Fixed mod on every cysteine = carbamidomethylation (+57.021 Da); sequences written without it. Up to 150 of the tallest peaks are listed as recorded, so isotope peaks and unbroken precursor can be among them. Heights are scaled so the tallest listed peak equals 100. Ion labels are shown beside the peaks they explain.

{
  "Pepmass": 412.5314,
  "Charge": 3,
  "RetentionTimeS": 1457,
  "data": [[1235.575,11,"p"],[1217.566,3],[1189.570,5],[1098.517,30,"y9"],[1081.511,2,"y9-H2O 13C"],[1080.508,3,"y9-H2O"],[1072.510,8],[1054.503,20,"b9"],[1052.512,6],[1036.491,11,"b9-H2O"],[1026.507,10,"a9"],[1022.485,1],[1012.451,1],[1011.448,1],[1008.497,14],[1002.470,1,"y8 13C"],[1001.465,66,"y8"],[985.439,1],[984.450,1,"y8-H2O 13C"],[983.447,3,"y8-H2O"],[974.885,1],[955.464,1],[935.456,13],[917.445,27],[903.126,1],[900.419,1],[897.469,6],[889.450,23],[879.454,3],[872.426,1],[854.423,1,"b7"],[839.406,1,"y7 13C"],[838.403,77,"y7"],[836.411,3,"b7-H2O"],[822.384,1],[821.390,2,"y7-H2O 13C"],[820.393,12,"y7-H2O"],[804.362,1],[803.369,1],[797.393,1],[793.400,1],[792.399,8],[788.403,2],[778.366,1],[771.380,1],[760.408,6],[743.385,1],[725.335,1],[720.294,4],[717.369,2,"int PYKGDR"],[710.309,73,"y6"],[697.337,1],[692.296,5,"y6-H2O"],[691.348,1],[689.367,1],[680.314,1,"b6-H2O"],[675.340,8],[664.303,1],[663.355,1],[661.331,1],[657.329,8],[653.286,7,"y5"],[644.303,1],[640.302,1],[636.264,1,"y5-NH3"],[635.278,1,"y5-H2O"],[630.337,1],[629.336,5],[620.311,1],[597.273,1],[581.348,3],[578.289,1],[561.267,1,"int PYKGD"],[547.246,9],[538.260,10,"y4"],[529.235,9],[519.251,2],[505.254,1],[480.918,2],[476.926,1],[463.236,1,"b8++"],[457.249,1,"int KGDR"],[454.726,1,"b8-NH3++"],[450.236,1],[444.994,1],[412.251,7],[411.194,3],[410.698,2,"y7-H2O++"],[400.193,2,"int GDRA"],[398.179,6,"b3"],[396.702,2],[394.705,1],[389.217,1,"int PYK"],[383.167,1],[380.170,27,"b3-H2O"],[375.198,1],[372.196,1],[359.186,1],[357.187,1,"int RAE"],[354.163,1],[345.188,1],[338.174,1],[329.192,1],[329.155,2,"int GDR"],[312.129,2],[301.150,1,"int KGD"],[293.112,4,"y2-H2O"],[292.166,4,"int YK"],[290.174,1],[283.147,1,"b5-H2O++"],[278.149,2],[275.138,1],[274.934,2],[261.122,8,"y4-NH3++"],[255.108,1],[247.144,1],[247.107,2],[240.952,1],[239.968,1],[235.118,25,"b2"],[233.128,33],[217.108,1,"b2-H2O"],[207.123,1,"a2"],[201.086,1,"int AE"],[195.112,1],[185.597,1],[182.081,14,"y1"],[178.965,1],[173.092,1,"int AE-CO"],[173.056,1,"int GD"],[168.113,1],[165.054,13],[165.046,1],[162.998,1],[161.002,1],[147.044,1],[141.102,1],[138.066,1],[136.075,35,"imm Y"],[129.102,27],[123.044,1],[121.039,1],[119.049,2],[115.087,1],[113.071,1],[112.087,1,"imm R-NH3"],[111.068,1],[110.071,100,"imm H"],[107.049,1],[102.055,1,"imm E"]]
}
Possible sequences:
1) HPYKGDRAEY, confident, 99%
PTMs: none
Precursor error: -0.6 ppm
Share of listed intensity explained: 65%
Cleavages seen: 9 of 9
Protein: CDP-diacylglycerol--glycerol-3-phosphate 3-phosphatidyltransferase, mitochondrial (PGS1, Q32NB8)
Location: 290-299
Precursor neutral mass: 1234.572 Da

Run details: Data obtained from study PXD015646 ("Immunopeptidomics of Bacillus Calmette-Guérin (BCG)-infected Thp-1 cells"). Sample conditions: organism: Homo sapiens infected with Mycobacterium bovis BCG; strain: THP-1; material: macrophage-like cells (PMA-differentiated); treatment: infection with BCG-GFP; extract: HLA class I-bound peptides (W6/32 immunoprecipitation); fraction: pooled odd HPLC fractions. Digestion enzyme: none used. Source instrument: Orbitrap Fusion Lumos.